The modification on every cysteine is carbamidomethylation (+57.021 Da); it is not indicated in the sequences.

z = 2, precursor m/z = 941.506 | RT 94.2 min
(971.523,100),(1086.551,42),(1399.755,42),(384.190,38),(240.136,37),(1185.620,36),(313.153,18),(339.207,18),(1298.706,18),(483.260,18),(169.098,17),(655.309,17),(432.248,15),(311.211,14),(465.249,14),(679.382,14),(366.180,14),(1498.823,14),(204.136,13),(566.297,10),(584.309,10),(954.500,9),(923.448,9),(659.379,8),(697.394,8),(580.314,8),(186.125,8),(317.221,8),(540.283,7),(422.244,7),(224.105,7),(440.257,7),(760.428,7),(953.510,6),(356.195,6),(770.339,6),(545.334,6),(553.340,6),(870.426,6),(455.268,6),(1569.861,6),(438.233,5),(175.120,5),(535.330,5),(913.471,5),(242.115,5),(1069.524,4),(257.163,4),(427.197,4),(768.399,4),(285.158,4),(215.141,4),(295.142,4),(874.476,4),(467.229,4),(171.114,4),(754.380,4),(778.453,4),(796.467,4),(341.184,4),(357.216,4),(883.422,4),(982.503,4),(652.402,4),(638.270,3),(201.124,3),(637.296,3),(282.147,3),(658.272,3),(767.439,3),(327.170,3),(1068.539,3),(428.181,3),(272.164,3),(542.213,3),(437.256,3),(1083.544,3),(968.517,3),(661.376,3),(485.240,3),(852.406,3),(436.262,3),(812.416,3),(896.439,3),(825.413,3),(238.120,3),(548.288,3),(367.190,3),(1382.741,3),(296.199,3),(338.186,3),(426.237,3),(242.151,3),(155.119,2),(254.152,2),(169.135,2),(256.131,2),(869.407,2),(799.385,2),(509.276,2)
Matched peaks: y2 = 204.136 | y3 = 317.221 | y4 = 432.248 | y5 = 545.334 | y6 = 659.379 | y7 = 760.428 | y8 = 874.476 | y9 = 971.523 | y10 = 1086.551 | y11 = 1185.620 | y12 = 1298.706 | y13 = 1399.755 | y14 = 1498.823 | y15 = 1569.861 | b3 = 242.115 | b4 = 313.153 | b5 = 384.190 | b6 = 483.260 | b7 = 584.309 | b8 = 697.394 | b9 = 796.467 | y2-H2O = 186.125 | y9-H2O = 953.510 | y9-NH3 = 954.500 | y10-H2O = 1068.539 | y10-NH3 = 1069.524 | b3-H2O = 224.105 | b4-H2O = 295.142 | b5-H2O = 366.180 | b6-H2O = 465.249 | b7-H2O = 566.297 | b8-H2O = 679.382 | b9-H2O = 778.453 | a4 = 285.158 | a5 = 356.195 | a6 = 455.268 | internal-PA = 169.098 | internal-AV = 171.114 | internal-VT = 201.124 | internal-TL = 215.141 | internal-SPA-H2O = 238.120 | internal-PAA = 240.136 | internal-AAV = 242.151 | internal-AVT-H2O = 254.152 | internal-SPA = 256.131 | internal-AVT = 272.164 | internal-SPAA = 327.170 | internal-PAAV = 339.207 | internal-PNTN = 427.197 | internal-DPNT = 428.181 | internal-PAAVT = 440.257 | internal-PNTNI = 540.283 | internal-PAAVTL = 553.340 | internal-PNTNID = 655.309
First choice: GSPAAVTLVDPNTNIDLGK
Match confidence: 99%
Not ruled out: nothing close
Theoretical neutral mass: 1880.9844 Da
Matched intensity: 79%
Species: Bombyx mori
Stretches of unproven order: G1-P3, G18-K19

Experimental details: The material is from Bombyx mori. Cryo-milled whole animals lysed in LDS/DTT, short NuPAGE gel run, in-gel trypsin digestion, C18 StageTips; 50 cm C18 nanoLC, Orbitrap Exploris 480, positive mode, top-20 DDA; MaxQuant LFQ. Experimental condition: material: whole animal; time: egg, freshly laid (white); stage: egg. The digesting enzyme was trypsin. The instrument in this experiment was Orbitrap Exploris 480; ions were fragmented by HCD.